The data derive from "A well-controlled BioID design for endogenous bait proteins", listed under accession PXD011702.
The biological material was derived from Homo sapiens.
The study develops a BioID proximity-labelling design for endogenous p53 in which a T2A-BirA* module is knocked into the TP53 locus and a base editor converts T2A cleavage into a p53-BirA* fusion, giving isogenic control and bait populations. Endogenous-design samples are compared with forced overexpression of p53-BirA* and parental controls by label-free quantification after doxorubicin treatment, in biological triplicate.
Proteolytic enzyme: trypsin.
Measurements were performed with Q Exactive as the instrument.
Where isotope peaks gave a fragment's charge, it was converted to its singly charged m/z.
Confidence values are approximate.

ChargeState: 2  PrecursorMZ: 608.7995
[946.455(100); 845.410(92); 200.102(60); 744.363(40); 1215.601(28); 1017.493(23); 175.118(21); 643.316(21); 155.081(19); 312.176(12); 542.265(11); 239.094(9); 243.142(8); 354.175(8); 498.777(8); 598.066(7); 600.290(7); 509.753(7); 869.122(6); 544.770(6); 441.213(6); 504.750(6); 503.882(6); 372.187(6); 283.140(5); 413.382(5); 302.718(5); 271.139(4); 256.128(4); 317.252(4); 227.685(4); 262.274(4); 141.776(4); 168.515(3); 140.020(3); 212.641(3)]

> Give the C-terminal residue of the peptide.
It is arginine (R).

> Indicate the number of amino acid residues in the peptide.
The peptide has 12 residues.

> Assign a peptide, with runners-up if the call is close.
1. GAAATTTTTEHR (confident)

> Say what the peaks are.
175.118 is y(1) | 200.102 is b(3) | 243.142 is a(4) | 271.139 is b(4) | 312.176 is y(2) | 354.175 is b(5)-H2O | 372.187 is b(5) | 441.213 is y(3) | 542.265 is y(4) | 544.770 is y(10)^2 | 600.290 is prec-NH3^2 | 643.316 is y(5) | 744.363 is y(6) | 845.410 is y(7) | 946.455 is y(8) | 1017.493 is y(9)